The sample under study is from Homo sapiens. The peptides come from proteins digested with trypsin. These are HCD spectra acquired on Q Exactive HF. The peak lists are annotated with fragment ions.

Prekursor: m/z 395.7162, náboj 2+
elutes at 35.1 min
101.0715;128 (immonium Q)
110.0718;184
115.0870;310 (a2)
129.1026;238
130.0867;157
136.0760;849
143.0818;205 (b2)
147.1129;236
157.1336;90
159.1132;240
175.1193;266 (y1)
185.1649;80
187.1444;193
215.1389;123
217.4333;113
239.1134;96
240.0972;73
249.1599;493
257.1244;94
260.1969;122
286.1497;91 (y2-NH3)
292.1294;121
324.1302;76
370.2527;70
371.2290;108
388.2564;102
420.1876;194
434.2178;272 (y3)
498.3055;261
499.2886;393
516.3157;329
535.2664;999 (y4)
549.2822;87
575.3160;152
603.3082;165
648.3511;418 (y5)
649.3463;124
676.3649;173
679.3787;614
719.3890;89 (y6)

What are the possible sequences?
  AAITMQR - near certain

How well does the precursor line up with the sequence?
The calculated m/z equals 395.7156; accordingly, the error equals +1.4 ppm.

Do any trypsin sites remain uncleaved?
It has none.

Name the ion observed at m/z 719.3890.
What appears at m/z 719.3890 is y6, namely the last 6 residues (AITMQR), charge 1+.